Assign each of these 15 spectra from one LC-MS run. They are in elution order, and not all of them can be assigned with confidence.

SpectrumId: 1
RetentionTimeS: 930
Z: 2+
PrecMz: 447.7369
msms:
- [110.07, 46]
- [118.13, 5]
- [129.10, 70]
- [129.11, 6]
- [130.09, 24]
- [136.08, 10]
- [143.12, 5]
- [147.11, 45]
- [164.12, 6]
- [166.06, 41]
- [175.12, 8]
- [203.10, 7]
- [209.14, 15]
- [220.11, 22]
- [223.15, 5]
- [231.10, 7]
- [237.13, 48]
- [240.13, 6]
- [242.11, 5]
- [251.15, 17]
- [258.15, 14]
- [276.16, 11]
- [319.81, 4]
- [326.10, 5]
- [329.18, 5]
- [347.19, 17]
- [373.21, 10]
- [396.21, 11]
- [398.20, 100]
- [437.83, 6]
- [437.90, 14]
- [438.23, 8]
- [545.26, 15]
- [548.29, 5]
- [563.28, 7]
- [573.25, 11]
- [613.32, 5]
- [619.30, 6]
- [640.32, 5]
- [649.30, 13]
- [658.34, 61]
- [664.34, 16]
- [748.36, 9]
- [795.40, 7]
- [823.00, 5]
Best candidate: VHLT[-18.0106]DAEK (low) / VHLTD[-18.0106]AEK (very low)
Measured neutral mass: 893.459 Da
Annotation for the first candidate: Imm-H = 110.07; y1-H2O = 129.10; y1-NH3 = 130.09; y1 = 147.11; a2 = 209.14; HL-CO internal = 223.15; b2 = 237.13; HL internal = 251.15; y2-H2O = 258.15; y2 = 276.16; y3-H2O = 329.18; y3 = 347.19; y7²⁺ = 398.20; y5 = 545.26; b5 = 548.29; y6-H2O = 640.32; y6 = 658.34; b7 = 748.36; y7 = 795.40

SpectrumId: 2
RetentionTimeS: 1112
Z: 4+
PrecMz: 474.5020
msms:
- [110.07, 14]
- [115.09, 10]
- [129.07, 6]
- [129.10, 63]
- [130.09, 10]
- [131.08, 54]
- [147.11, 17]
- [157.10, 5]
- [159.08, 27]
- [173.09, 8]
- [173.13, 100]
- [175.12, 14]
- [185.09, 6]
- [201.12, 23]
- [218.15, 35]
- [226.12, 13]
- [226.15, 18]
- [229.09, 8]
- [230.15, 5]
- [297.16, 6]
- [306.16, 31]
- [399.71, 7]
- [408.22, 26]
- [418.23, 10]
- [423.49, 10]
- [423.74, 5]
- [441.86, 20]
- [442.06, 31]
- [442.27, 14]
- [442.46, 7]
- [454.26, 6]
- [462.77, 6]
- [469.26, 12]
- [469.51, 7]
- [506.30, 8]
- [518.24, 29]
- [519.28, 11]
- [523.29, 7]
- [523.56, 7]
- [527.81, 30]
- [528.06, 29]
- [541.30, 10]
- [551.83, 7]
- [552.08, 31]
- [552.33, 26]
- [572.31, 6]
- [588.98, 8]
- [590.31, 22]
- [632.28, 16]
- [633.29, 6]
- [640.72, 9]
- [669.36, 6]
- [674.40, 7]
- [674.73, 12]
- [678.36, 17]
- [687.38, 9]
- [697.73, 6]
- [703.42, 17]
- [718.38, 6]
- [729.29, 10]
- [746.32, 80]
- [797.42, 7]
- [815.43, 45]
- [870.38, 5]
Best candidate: SAS[-18.0106]SPKPDTKVPQATAEAK (very low) / SASS[-18.0106]PKPDTKVPQATAEAK (very low) / SASSPKPDT[-18.0106]KVPQATAEAK (very low) / SASSPKPD[-18.0106]TKVPQATAEAK (very low)
Measured neutral mass: 1893.979 Da
Annotation for the first candidate: y1-H2O = 129.10; y1-NH3 = 130.09; a2 = 131.08; y1 = 147.11; b2 = 159.08; y2-NH3 = 201.12; y2 = 218.15; PQA internal = 297.16; y8-NH3²⁺ = 399.71; y8²⁺ = 408.22; y4 = 418.23; y5 = 519.28; PDTKV internal = 541.30; y6 = 590.31; y13²⁺ = 678.36; y7 = 718.38; y8-H2O = 797.42; y8 = 815.43

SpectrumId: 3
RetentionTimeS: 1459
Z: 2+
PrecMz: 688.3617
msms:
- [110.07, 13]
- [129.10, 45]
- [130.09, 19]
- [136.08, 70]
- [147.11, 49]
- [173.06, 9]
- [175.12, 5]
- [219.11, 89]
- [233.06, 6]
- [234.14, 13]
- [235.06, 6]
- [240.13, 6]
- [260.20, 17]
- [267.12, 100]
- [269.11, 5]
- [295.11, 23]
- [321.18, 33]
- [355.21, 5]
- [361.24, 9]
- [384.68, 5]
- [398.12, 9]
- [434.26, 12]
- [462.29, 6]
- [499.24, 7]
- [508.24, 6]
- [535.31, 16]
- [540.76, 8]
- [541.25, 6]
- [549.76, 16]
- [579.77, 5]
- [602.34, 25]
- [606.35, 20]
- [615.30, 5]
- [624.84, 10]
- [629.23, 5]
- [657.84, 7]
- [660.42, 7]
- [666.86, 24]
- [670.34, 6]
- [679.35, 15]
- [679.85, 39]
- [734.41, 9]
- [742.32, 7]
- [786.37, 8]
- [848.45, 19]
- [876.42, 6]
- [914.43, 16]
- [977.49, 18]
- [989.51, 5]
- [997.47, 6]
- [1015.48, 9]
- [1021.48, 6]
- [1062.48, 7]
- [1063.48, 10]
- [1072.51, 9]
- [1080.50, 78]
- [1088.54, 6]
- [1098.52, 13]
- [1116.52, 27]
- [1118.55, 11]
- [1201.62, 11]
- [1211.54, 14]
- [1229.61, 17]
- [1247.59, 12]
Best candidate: no reliable match
Measured neutral mass: 1374.709 Da

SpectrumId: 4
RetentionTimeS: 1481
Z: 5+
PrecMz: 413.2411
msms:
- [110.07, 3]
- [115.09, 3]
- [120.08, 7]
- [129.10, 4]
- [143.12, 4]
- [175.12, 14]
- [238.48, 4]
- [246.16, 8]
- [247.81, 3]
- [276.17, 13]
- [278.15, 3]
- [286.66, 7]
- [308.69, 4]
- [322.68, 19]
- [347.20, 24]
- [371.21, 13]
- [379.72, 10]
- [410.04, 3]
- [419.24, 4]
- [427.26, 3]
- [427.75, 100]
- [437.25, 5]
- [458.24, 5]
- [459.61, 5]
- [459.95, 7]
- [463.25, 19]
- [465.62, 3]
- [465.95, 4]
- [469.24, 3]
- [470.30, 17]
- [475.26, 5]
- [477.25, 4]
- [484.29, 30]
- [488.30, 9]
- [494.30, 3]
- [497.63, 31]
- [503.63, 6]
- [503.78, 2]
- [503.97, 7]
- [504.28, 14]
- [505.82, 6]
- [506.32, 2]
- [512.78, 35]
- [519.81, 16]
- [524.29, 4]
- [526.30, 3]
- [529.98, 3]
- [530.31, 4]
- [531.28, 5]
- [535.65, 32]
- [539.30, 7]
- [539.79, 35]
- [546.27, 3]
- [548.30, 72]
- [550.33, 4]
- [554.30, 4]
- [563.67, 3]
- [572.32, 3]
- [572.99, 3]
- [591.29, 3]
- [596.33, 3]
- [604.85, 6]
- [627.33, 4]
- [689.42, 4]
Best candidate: YRPRAPIIAVT[-18.0106]RNPQTAR (fairly high)
Elemental formula: C91H152N32O23
Bonds covered: 12 of 17
Measured neutral mass: 2061.169 Da
Annotation: y1 = 175.12; y2 = 246.16; b6³⁺ = 247.81; y5-NH3²⁺ = 278.15; y5²⁺ = 286.66; b5²⁺ = 322.68; y3 = 347.20; b6²⁺ = 371.21; b7-NH3²⁺ = 419.24; b7²⁺ = 427.75; y4-NH3 = 458.24; b12³⁺ = 459.61; b12³⁺ isotope = 459.95; y8²⁺ = 463.25; y4 = 475.26; b8²⁺ = 484.29; b13³⁺ = 497.63; y9-H2O²⁺ = 503.78; y9-NH3²⁺ = 504.28; y9²⁺ = 512.78; b9²⁺ = 519.81; b14³⁺ = 529.98; b14³⁺ isotope = 530.31; y10-H2O²⁺ = 539.30; y10-NH3²⁺ = 539.79; y10²⁺ = 548.30; y5-H2O = 554.30; y5 = 572.32; y11-NH3²⁺ = 596.33; y11²⁺ = 604.85; b5-NH3 = 627.33

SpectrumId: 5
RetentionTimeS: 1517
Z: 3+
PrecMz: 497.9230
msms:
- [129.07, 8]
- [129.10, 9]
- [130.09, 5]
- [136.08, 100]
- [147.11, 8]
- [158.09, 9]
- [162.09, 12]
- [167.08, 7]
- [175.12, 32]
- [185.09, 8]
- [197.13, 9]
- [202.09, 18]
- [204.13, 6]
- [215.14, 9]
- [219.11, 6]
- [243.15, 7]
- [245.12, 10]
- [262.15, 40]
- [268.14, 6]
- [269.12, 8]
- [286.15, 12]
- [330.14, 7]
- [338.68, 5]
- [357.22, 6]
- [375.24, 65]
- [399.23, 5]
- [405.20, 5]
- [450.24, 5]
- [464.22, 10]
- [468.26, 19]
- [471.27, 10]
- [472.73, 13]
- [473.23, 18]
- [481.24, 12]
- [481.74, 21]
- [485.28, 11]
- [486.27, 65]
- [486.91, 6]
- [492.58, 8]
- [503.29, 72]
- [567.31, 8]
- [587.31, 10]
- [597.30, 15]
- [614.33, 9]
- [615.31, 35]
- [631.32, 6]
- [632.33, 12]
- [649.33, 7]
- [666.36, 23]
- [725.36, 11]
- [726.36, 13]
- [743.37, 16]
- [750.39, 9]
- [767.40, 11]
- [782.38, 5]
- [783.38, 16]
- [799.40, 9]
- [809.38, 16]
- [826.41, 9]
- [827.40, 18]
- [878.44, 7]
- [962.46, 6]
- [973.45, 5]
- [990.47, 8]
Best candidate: none found
Measured neutral mass: 1490.747 Da

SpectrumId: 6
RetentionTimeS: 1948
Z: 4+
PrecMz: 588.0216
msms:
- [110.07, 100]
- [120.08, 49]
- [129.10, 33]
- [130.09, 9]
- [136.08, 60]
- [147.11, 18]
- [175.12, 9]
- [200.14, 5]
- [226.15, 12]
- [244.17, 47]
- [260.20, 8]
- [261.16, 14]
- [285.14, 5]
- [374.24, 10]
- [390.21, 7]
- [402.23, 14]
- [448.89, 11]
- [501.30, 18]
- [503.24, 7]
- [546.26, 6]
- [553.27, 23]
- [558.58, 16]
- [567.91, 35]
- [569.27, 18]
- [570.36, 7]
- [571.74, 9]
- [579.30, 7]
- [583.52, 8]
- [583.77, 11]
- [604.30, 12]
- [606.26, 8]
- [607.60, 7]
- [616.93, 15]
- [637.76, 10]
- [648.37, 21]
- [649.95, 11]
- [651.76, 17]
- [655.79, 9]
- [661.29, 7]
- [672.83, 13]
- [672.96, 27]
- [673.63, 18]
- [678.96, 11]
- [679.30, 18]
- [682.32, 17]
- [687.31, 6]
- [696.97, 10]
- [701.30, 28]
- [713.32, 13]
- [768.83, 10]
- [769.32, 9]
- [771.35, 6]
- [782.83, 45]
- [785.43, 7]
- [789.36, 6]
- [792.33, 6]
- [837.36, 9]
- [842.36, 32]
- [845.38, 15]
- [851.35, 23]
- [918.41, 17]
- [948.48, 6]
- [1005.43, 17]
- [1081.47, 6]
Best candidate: PRAEDSGEYHC[+57.0215]VYHFVSAPK (high)
Elemental formula: C104H149N29O32S
Bonds covered: 14 of 19
Measured neutral mass: 2348.057 Da
Annotation: Imm-H = 110.07; Imm-F = 120.08; y1-H2O = 129.10; y1-NH3 = 130.09; Imm-Y = 136.08; y1 = 147.11; y2-H2O = 226.15; y2 = 244.17; b5²⁺ = 285.14; y4 = 402.23; y11³⁺ = 448.89; y5 = 501.30; y12³⁺ = 503.24; y13³⁺ = 546.26; b14³⁺ = 567.91; b5 = 569.27; b10²⁺ = 571.74; precursor-H2O⁴⁺ = 583.52; precursor-NH3⁴⁺ = 583.77; y10²⁺ = 604.30; b15³⁺ = 616.93; y6 = 648.37; b16³⁺ = 649.95; b11²⁺ = 651.76; y11²⁺ = 672.83; b17³⁺ = 678.96; b17³⁺ isotope = 679.30; b12²⁺ = 701.30; b7 = 713.32; b13²⁺ = 782.83; y7 = 785.43; b8 = 842.36; b14²⁺ = 851.35; b9 = 1005.43

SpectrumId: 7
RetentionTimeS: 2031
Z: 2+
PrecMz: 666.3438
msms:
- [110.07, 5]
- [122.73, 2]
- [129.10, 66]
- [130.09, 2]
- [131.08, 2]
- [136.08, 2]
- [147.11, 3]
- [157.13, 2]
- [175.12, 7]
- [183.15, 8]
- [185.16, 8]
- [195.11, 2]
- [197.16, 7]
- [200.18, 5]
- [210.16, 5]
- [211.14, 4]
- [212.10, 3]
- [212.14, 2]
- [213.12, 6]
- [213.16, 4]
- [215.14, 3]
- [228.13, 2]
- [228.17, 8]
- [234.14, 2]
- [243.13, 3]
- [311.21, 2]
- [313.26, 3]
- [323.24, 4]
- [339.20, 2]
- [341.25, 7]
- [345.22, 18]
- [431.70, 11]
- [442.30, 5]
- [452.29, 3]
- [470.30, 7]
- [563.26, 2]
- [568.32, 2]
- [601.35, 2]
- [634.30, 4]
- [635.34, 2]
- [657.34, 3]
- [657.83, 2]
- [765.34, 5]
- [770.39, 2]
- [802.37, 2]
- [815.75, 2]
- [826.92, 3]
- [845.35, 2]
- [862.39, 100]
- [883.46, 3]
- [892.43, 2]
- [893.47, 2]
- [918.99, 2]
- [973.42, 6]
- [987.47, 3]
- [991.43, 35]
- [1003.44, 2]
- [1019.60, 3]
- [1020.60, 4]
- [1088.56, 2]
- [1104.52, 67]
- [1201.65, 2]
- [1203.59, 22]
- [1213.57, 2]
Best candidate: KVIEPMACDGLR (high)
Elemental formula: C56H98N16O17S2
Bonds covered: 9 of 11
Measured neutral mass: 1330.673 Da
Annotation: y1 = 175.12; VI-CO internal = 185.16; a2 = 200.18; b2-H2O = 210.16; b2-NH3 = 211.14; VI internal = 213.16; IE-CO internal = 215.14; b2 = 228.17; IE internal = 243.13; a3 = 313.26; b3-H2O = 323.24; b3 = 341.25; y3 = 345.22; y8²⁺ = 431.70; a4 = 442.30; b4-H2O = 452.29; b4 = 470.30; y5 = 563.26; y6 = 634.30; precursor-H2O²⁺ = 657.34; precursor-NH3²⁺ = 657.83; y7 = 765.34; y8 = 862.39; y9-H2O = 973.42; b9 = 987.47; y9 = 991.43; y10 = 1104.52; y11 = 1203.59

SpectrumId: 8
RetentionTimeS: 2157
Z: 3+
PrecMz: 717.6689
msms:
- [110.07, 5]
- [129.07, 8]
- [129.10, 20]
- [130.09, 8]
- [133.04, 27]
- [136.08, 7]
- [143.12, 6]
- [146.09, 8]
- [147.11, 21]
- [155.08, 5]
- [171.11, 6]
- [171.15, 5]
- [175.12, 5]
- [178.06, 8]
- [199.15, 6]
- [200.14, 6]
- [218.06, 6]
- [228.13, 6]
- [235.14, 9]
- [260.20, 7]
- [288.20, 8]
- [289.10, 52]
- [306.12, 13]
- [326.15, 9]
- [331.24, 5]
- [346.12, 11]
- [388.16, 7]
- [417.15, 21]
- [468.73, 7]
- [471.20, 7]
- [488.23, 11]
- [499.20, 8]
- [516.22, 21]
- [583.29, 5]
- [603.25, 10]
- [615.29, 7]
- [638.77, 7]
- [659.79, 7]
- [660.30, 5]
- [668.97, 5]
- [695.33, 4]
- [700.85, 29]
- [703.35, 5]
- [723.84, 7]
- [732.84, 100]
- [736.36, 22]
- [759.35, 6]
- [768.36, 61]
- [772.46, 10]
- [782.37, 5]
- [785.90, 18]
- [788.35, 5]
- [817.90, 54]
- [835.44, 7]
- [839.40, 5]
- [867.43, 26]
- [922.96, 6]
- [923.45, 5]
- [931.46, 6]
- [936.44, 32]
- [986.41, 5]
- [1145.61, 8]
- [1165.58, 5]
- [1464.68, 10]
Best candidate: AGC[+57.0215]QVVAPSDMM[+15.9949]DGRVEAIK as its M+1 isotope (low) / AGC[+57.0215]QVVAPSDM[+15.9949]MDGRVEAIK as its M+1 isotope (very low)
Measured neutral mass: 2149.985 Da (M+1 peak)
Annotation for the first candidate: b2 = 129.07; y1-H2O = 129.10; y1-NH3 = 130.09; Imm-C(cam) = 133.04; VA-CO internal = 143.12; y1 = 147.11; VA internal = 171.11; VV-CO internal = 171.15; VV internal = 199.15; QV-CO internal = 200.14; GC[+57.0215] internal = 218.06; QV internal = 228.13; y2 = 260.20; b3 = 289.10; y3 = 331.24; GC[+57.0215]Q internal = 346.12; C[+57.0215]QV internal = 388.16; b4 = 417.15; a5 = 488.23; b5-NH3 = 499.20; b5 = 516.22; y10²⁺ = 583.29; b6 = 615.29; y13-CH4SO²⁺ = 700.85; y13-H2O²⁺ = 723.84; y13²⁺ = 732.84; y14-CH4SO²⁺ = 736.36; y14-H2O²⁺ = 759.35; y14²⁺ = 768.36; y7 = 772.46; y15-CH4SO²⁺ = 785.90; y15²⁺ = 817.90; y16-CH4SO²⁺ = 835.44; y16²⁺ = 867.43; y17²⁺ = 931.46; y10 = 1165.58; y13 = 1464.68

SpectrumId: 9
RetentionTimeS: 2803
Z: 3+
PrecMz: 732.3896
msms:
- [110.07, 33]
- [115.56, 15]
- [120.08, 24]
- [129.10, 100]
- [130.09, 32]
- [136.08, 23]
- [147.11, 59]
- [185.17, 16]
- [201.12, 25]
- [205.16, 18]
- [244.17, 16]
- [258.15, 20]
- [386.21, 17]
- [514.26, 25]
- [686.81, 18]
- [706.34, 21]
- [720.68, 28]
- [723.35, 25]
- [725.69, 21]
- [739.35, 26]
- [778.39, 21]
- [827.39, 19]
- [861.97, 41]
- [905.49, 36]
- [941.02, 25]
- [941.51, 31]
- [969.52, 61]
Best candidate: SGLGASPLQSAR[+14.0157]SLPGNAPC[+57.0215]LK (very low)
Measured neutral mass: 2194.147 Da
Annotation: y1-H2O = 129.10; y1-NH3 = 130.09; y1 = 147.11; b3 = 258.15; b5 = 386.21; y16²⁺ = 861.97; y17²⁺ = 905.49; y18²⁺ = 941.02; a11 = 941.51; b11 = 969.52

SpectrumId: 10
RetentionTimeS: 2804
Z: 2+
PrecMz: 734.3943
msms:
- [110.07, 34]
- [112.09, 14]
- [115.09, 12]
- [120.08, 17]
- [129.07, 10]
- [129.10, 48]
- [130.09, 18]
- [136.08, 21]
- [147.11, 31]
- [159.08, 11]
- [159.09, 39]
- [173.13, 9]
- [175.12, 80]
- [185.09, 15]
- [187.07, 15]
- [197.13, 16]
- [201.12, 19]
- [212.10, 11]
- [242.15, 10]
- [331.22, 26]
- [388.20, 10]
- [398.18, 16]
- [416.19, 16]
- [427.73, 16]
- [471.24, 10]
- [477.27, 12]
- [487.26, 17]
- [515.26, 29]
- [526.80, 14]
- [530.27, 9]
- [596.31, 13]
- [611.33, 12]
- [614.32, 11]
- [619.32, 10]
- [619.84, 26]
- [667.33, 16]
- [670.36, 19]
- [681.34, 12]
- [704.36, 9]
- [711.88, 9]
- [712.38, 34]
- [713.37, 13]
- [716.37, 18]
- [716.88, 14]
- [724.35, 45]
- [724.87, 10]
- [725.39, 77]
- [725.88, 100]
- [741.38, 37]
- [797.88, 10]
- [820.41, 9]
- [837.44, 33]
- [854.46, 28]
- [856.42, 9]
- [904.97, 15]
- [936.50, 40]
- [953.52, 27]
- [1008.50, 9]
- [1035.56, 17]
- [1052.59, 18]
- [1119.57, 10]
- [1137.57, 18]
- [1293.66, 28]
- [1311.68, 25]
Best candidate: GATWVVLGHSERR (high)
Elemental formula: C64H102N22O18
Bonds covered: 8 of 12
Measured neutral mass: 1466.774 Da
Annotation: Imm-H = 110.07; Imm-R-NH3 = 112.09; b2 = 129.07; Imm-W = 159.09; y1 = 175.12; b3-H2O = 212.10; y2 = 331.22; a4 = 388.20; b4-H2O = 398.18; b4 = 416.19; y7²⁺ = 427.73; y8²⁺ = 477.27; a5 = 487.26; b5 = 515.26; y9²⁺ = 526.80; y4-NH3 = 530.27; b6-H2O = 596.31; y10-NH3²⁺ = 611.33; b6 = 614.32; y10²⁺ = 619.84; y5-NH3 = 667.33; y11²⁺ = 670.36; y6-NH3 = 724.35; precursor-H2O²⁺ = 725.39; precursor-NH3²⁺ = 725.88; y6 = 741.38; y7-NH3 = 837.44; y7 = 854.46; y8-NH3 = 936.50; y8 = 953.52; y9-NH3 = 1035.56; y9 = 1052.59; b11-H2O = 1119.57; b11 = 1137.57; b12 = 1293.66

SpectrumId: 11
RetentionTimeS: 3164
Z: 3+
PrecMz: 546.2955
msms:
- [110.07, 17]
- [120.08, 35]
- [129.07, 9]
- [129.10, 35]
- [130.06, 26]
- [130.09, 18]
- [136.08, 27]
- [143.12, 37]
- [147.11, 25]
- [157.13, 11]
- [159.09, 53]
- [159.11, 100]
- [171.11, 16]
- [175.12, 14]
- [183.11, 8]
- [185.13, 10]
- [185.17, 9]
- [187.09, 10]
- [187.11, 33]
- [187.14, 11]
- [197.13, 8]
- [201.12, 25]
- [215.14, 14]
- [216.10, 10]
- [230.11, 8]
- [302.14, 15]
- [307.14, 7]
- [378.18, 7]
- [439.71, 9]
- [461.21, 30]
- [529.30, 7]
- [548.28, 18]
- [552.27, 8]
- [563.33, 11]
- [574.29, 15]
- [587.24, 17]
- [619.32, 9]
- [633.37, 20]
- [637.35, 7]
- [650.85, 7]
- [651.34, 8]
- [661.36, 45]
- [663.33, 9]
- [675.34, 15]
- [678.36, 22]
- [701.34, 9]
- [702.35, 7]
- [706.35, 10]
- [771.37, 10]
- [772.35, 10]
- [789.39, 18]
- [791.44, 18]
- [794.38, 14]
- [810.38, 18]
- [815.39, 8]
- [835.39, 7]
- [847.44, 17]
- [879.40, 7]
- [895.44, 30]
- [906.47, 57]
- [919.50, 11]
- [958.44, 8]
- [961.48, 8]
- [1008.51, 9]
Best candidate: SVLTQVLTNQQNYK as its M+1 isotope (high)
Elemental formula: C71H118N20O24
Bonds covered: 7 of 13
Measured neutral mass: 1635.865 Da (M+1 peak)
Annotation: y1-H2O = 129.10; y1-NH3 = 130.09; Imm-Y = 136.08; y1 = 147.11; a2 = 159.11; b2 = 187.11; y7-NH3²⁺ = 439.71; b5 = 529.30; y4 = 552.27; y6 = 794.38; y7 = 895.44; y8 = 1008.51

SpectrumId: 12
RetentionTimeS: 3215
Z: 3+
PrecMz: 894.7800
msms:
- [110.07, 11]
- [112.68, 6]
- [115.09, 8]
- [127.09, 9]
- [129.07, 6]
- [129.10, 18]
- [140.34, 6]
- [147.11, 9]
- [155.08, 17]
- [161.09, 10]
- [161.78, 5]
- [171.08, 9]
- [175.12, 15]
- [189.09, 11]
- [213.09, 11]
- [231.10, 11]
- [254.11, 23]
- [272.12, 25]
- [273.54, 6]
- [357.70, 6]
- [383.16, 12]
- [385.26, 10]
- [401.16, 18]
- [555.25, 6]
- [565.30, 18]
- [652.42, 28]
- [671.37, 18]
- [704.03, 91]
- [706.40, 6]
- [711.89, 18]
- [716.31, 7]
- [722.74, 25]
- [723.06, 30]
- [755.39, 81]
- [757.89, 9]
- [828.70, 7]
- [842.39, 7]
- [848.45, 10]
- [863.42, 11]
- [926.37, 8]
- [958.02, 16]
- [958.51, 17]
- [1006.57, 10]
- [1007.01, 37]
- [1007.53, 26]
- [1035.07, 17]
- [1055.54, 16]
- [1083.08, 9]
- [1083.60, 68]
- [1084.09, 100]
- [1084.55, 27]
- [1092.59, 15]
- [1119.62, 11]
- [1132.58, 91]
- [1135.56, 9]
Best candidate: STTEPGPPGYSVSPPVPGRS[+79.9663]PGLPIR (fairly high)
Elemental formula: C116H185N32O39P
Bonds covered: 12 of 25
Measured neutral mass: 2681.318 Da
Annotation: PG-CO internal = 127.09; PG internal = 155.08; a2 = 161.09; b2-H2O = 171.08; y1 = 175.12; b2 = 189.09; TE-H2O internal = 213.09; TE internal = 231.10; b3-H2O = 272.12; y3 = 385.26; b4-H2O = 401.16; b6-H2O = 555.25; y10²⁺ = 565.30; y6 = 652.42; y14-H3PO4²⁺ = 706.40; y13²⁺ = 711.89; y14²⁺ = 755.39; y16²⁺ = 848.45; y19-H3PO4²⁺ = 958.02; y18²⁺ = 958.51; y20-H3PO4²⁺ = 1006.57; y19²⁺ = 1007.01; y21-H3PO4²⁺ = 1035.07; y20²⁺ = 1055.54; y22-H3PO4²⁺ = 1083.60; y22²⁺ = 1132.58

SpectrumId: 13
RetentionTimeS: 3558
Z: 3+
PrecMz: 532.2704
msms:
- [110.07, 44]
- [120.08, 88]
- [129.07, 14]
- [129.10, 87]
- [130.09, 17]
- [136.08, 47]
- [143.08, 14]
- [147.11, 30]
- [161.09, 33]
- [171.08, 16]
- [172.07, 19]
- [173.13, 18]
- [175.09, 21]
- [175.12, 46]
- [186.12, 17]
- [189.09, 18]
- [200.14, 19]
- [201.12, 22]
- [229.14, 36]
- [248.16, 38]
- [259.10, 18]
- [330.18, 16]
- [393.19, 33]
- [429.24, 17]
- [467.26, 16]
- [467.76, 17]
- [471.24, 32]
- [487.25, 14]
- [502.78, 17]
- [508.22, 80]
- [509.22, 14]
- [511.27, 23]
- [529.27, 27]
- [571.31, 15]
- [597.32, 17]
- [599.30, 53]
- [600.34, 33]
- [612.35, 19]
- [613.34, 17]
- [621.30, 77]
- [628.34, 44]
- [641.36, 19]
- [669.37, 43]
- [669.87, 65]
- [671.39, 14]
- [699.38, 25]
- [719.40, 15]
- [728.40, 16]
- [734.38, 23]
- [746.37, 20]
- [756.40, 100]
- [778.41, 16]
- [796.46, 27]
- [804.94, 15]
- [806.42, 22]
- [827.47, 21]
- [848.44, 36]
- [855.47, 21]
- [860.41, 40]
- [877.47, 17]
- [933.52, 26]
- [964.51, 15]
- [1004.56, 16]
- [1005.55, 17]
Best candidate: RWQQFNILDSMR as its M+1 isotope (high)
Elemental formula: C70H108N22O19S
Bonds covered: 8 of 11
Measured neutral mass: 1593.789 Da (M+1 peak)
Annotation: Imm-F = 120.08; y1 = 175.12; y3 = 393.19; b3 = 471.24; b7²⁺ = 487.25; y4 = 508.22; a4 = 571.31; b4 = 599.30; y5 = 621.30; y6 = 734.38; b5 = 746.37; y7 = 848.44; b6 = 860.41

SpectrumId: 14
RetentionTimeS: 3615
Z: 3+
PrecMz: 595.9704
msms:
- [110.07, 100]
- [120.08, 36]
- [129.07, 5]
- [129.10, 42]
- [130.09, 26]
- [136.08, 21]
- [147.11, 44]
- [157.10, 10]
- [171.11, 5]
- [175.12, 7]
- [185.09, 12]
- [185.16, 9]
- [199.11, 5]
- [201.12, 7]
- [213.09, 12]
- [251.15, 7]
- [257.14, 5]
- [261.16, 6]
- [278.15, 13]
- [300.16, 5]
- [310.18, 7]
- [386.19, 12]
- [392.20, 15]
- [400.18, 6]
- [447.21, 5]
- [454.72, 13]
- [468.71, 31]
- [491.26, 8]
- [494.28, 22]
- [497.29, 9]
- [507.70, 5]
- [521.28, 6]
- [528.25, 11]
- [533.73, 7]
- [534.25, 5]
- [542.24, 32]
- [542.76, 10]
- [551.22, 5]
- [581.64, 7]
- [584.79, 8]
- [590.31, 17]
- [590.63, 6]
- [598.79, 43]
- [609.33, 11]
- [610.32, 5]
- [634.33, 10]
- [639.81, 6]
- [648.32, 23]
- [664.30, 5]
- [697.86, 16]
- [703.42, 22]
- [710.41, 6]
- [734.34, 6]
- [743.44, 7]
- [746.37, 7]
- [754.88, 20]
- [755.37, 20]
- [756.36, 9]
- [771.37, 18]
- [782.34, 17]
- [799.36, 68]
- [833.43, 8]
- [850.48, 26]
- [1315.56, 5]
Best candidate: [+43.0058]-FREWHHFLVVNMK (medium)
Measured neutral mass: 1784.889 Da
Annotation: Imm-H = 110.07; Imm-F = 120.08; y1-H2O = 129.10; y1-NH3 = 130.09; y1 = 147.11; y2 = 278.15; y3 = 392.20; b5²⁺ = 400.18; b6²⁺ = 468.71; y4 = 491.26; y8²⁺ = 494.28; HFLV internal = 497.29; b7-NH3²⁺ = 533.73; b7²⁺ = 542.24; b8²⁺ = 598.79; b9-NH3²⁺ = 639.81; b9²⁺ = 648.32; b10²⁺ = 697.86; y6 = 703.42; b11-NH3²⁺ = 746.37; b11²⁺ = 754.88; a5 = 771.37; b5-NH3 = 782.34; b5 = 799.36; y7 = 850.48

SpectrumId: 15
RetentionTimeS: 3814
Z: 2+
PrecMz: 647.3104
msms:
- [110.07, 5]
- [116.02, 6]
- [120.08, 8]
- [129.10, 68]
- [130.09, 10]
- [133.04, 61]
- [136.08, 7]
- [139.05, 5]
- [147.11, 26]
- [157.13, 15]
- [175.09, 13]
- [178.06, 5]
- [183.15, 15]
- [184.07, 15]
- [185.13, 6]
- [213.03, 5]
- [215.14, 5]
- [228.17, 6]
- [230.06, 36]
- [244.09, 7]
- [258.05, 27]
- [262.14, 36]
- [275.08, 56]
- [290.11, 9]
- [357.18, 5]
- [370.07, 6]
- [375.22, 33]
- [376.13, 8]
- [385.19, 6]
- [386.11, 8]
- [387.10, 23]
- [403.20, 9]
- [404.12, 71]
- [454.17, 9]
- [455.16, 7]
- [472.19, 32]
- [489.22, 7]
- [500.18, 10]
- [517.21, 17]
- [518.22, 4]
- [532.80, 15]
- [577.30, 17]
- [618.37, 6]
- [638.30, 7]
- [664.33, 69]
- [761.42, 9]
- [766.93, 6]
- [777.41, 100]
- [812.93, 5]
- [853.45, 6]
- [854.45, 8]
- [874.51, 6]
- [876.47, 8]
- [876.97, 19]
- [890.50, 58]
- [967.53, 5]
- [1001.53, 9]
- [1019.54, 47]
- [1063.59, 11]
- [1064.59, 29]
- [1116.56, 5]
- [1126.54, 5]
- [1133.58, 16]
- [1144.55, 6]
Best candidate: C[+57.0215]NEIISW[+15.9949]LDK (fairly high)
Elemental formula: C56H88N14O19S
Bonds covered: 9 of 9
Measured neutral mass: 1292.606 Da
Annotation: y1-H2O = 129.10; y1-NH3 = 130.09; a1 = 133.04; y1 = 147.11; NE internal = 244.09; b2-NH3 = 258.05; y2 = 262.14; b2 = 275.08; SW[+15.9949] internal = 290.11; NEI internal = 357.18; y3 = 375.22; a3 = 376.13; ISW[+15.9949]-H2O internal = 385.19; b3-H2O = 386.11; b3-NH3 = 387.10; ISW[+15.9949] internal = 403.20; b3 = 404.12; a4 = 489.22; b4-NH3 = 500.18; b4 = 517.21; SW[+15.9949]LD internal = 518.22; y4 = 577.30; precursor-H2O²⁺ = 638.30; y5 = 664.33; y6 = 777.41; y7 = 890.50; y8-H2O = 1001.53; y8 = 1019.54; y9-NH3 = 1116.56; y9 = 1133.58

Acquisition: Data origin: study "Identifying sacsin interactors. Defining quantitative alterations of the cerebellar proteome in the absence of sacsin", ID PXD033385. Organisms in this study: Homo sapiens and Mus musculus. Sample details: strain: C57BL/6; material: cerebellum; genotype: wild type; extract: whole tissue lysate (8 M urea); method: Orbitrap Exploris 480. Digestion of the proteins employed trypsin. Ion dissociation was performed by HCD.